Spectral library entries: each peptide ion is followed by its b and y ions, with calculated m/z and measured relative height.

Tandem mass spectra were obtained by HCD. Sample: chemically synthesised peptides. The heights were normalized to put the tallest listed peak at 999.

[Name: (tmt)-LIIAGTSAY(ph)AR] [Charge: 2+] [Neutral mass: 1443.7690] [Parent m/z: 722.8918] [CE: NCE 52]
* 175.119 Th / 579 y1
* 246.156 Th / 110 y2
* 343.254 Th / 999 b1
* 456.338 Th / 509 b2
* 489.186 Th / 20 y3
* 560.223 Th / 40 y4
* 569.422 Th / 260 b3
* 640.460 Th / 100 b4
* 647.255 Th / 30 y5
* 697.481 Th / 80 b5
* 798.529 Th / 20 b6
* 805.324 Th / 30 y7
* 876.361 Th / 20 y8

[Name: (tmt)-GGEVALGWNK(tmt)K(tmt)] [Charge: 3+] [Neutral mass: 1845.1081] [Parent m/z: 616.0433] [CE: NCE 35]
* 287.192 Th / 230 b1
* 344.213 Th / 110 b2
* 367.270 Th / 240 y2²⁺
* 376.276 Th / 769 y1
* 424.292 Th / 500 y3²⁺
* 473.256 Th / 869 b3
* 517.332 Th / 400 y4²⁺
* 545.842 Th / 839 y5²⁺
* 572.324 Th / 779 b4
* 602.384 Th / 559 y6²⁺
* 637.903 Th / 519 y7²⁺
* 643.361 Th / 999 b5
* 687.437 Th / 490 y8²⁺
* 733.534 Th / 150 y2
* 735.927 Th / 280 b10²⁺
* 751.958 Th / 70 y9²⁺
* 756.445 Th / 380 b6
* 780.469 Th / 170 y10²⁺
* 813.467 Th / 410 b7
* 847.577 Th / 240 y3
* 999.546 Th / 70 b8
* 1033.656 Th / 80 y4
* 1090.677 Th / 240 y5
* 1113.589 Th / 50 b9
* 1203.761 Th / 60 y6
* 1274.798 Th / 40 y7

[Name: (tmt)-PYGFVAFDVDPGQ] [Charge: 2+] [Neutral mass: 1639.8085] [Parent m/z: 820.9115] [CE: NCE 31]
* 147.076 Th / 220 y1
* 204.098 Th / 220 y2
* 301.151 Th / 999 y3
* 416.178 Th / 150 y4
* 490.286 Th / 50 b2
* 547.308 Th / 50 b3
* 694.376 Th / 170 b4
* 793.445 Th / 270 b5
* 864.482 Th / 250 b6
* 1011.550 Th / 100 b7
* 1126.577 Th / 270 b8
* 1225.646 Th / 110 b9
* 1340.672 Th / 589 b10

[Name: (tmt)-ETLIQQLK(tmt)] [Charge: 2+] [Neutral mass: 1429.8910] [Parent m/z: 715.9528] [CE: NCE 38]
* 359.213 Th / 639 b1
* 376.276 Th / 849 y1
* 460.260 Th / 659 b2
* 489.360 Th / 470 y2
* 573.345 Th / 999 b3
* 617.418 Th / 420 y3
* 686.429 Th / 689 b4
* 745.477 Th / 579 y4
* 814.487 Th / 400 b5
* 858.561 Th / 330 y5
* 942.546 Th / 340 b6
* 971.645 Th / 140 y6
* 1055.630 Th / 160 b7
* 1072.693 Th / 220 y7

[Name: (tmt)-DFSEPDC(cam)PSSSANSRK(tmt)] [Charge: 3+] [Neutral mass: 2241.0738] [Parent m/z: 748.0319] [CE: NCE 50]
* 345.197 Th / 999 b1
* 376.276 Th / 320 y1
* 446.264 Th / 40 y6²⁺
* 492.266 Th / 340 b2
* 532.377 Th / 30 y2
* 579.298 Th / 370 b3
* 581.823 Th / 40 y9²⁺
* 619.409 Th / 20 y3
* 661.838 Th / 20 y10²⁺
* 708.340 Th / 440 b4
* 805.393 Th / 110 b5
* 920.420 Th / 140 b6
* 978.553 Th / 10 y7
* 1065.585 Th / 30 y8
* 1080.451 Th / 30 b7
* 1162.638 Th / 40 y9
* 1177.503 Th / 30 b8
* 1322.668 Th / 20 y10

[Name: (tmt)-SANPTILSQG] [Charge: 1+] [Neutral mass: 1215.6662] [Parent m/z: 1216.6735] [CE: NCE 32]
* 204.098 Th / 10 y2
* 291.130 Th / 20 y3
* 404.214 Th / 20 y4
* 502.282 Th / 889 b3
* 517.298 Th / 10 y5
* 599.335 Th / 70 b4
* 700.383 Th / 759 b5
* 715.398 Th / 140 y7
* 813.467 Th / 999 b6
* 926.551 Th / 739 b7
* 1013.583 Th / 300 b8
* 1141.641 Th / 160 b9

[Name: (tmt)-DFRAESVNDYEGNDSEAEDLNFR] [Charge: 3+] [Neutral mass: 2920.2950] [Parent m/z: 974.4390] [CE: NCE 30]
* 175.119 Th / 91 y1
* 345.197 Th / 182 b1
* 424.727 Th / 45 b5²⁺
* 549.314 Th / 318 y4
* 574.799 Th / 91 b8²⁺
* 632.312 Th / 999 b9²⁺
* 664.341 Th / 136 y5
* 713.844 Th / 182 b10²⁺
* 778.365 Th / 318 b11²⁺
* 793.384 Th / 91 y6
* 806.876 Th / 45 b12²⁺
* 863.897 Th / 91 b13²⁺
* 864.421 Th / 227 y7
* 921.411 Th / 409 b14²⁺
* 993.464 Th / 45 y8
* 1029.448 Th / 91 b16²⁺
* 1034.547 Th / 45 b7
* 1080.496 Th / 272 y9
* 1187.001 Th / 227 b19²⁺
* 1195.523 Th / 91 y10
* 1263.617 Th / 91 b9
* 1289.060 Th / 91 y22²⁺
* 1309.566 Th / 45 y11
* 1366.587 Th / 182 y12
* 1495.630 Th / 45 y13
* 1658.693 Th / 91 y14

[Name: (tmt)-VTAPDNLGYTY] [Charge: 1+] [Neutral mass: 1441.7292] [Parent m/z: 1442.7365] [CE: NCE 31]
* 283.129 Th / 20 y2
* 329.239 Th / 420 b1
* 430.286 Th / 659 b2
* 501.323 Th / 999 b3
* 598.376 Th / 40 b4
* 713.403 Th / 759 b5
* 827.446 Th / 569 b6
* 940.530 Th / 330 b7
* 942.420 Th / 130 y8
* 997.552 Th / 310 b8
* 1013.457 Th / 30 y9
* 1160.615 Th / 200 b9
* 1261.663 Th / 90 b10

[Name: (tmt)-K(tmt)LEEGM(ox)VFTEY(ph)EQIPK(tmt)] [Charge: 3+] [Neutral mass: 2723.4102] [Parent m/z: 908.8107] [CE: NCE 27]
* 294.218 Th / 10 b1²⁺
* 350.760 Th / 10 b2²⁺
* 376.276 Th / 50 y1
* 415.281 Th / 30 b3²⁺
* 473.328 Th / 999 y2
* 479.802 Th / 40 b4²⁺
* 508.313 Th / 10 b5²⁺
* 581.831 Th / 70 b6²⁺
* 586.413 Th / 110 y3
* 587.428 Th / 30 b1
* 631.365 Th / 120 b7²⁺
* 658.820 Th / 10 y8²⁺
* 704.899 Th / 160 b8²⁺
* 714.471 Th / 70 y4
* 755.423 Th / 80 b9²⁺
* 819.944 Th / 100 b10²⁺
* 829.555 Th / 10 b3
* 843.514 Th / 60 y5
* 941.459 Th / 70 b11²⁺
* 958.597 Th / 20 b4
* 1005.980 Th / 80 b12²⁺
* 1070.010 Th / 150 b13²⁺
* 1086.543 Th / 60 y6
* 1126.552 Th / 180 b14²⁺
* 1215.586 Th / 20 y7
* 1261.723 Th / 20 b7
* 1316.634 Th / 40 y8
* 1408.791 Th / 20 b8
* 1463.702 Th / 20 y9

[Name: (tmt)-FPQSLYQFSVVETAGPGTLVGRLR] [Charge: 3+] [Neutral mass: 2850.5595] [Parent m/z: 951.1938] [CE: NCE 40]
* 175.119 Th / 420 y1
* 288.203 Th / 100 y2
* 377.239 Th / 599 b1
* 444.304 Th / 60 y3
* 474.291 Th / 40 b2
* 484.804 Th / 150 y9²⁺
* 501.326 Th / 70 y4
* 513.314 Th / 100 y10²⁺
* 548.833 Th / 80 y11²⁺
* 599.357 Th / 100 y12²⁺
* 600.394 Th / 50 y5
* 602.350 Th / 200 b3
* 663.878 Th / 40 y13²⁺
* 689.382 Th / 589 b4
* 713.478 Th / 30 y6
* 802.466 Th / 999 b5
* 814.526 Th / 30 y7
* 965.529 Th / 659 b6
* 968.600 Th / 100 y9
* 1025.621 Th / 230 y10
* 1093.588 Th / 350 b7
* 1096.659 Th / 110 y11
* 1125.616 Th / 80 y21²⁺
* 1189.645 Th / 50 y22²⁺
* 1197.706 Th / 130 y12
* 1238.171 Th / 260 y23²⁺
* 1240.656 Th / 90 b8
* 1326.749 Th / 100 y13
* 1327.688 Th / 150 b9
* 1425.817 Th / 80 y14

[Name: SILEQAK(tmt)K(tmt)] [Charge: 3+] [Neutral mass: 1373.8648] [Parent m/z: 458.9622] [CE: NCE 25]
* 201.123 Th / 230 b2
* 314.207 Th / 70 b3
* 367.270 Th / 130 y2²⁺
* 376.276 Th / 110 y1
* 402.789 Th / 260 y3²⁺
* 443.250 Th / 30 b4
* 466.818 Th / 569 y4²⁺
* 531.340 Th / 639 y5²⁺
* 587.882 Th / 999 y6²⁺

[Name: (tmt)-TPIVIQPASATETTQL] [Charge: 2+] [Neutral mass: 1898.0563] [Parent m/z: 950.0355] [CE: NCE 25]
* 260.160 Th / 160 y2
* 331.218 Th / 90 b1
* 361.208 Th / 100 y3
* 462.256 Th / 50 y4
* 541.355 Th / 100 b3
* 640.423 Th / 180 b4
* 692.346 Th / 20 y6
* 753.507 Th / 330 b5
* 881.566 Th / 999 b6
* 1018.505 Th / 180 y10
* 1049.656 Th / 140 b8
* 1136.688 Th / 90 b9
* 1146.564 Th / 30 y11
* 1207.725 Th / 130 b10
* 1308.772 Th / 100 b11
* 1437.815 Th / 130 b12
* 1538.863 Th / 60 b13
* 1639.910 Th / 30 b14

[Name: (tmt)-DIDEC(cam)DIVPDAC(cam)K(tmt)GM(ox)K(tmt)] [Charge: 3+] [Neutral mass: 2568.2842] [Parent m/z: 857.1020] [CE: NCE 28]
* 345.197 Th / 185 b1
* 376.276 Th / 111 y1
* 458.281 Th / 148 b2
* 549.314 Th / 37 y5²⁺
* 573.308 Th / 444 b3
* 580.333 Th / 74 y3
* 584.833 Th / 999 y6²⁺
* 690.873 Th / 851 y8²⁺
* 702.351 Th / 111 b4
* 740.407 Th / 185 y9²⁺
* 796.949 Th / 333 y10²⁺
* 854.462 Th / 37 y11²⁺
* 862.381 Th / 74 b5
* 934.478 Th / 37 y12²⁺
* 977.408 Th / 481 b6
* 995.487 Th / 74 b13²⁺
* 998.999 Th / 148 y13²⁺
* 1056.512 Th / 37 y14²⁺
* 1090.492 Th / 185 b7
* 1113.054 Th / 37 y15²⁺
* 1189.561 Th / 296 b8
* 1380.738 Th / 111 y8
* 1401.641 Th / 148 b10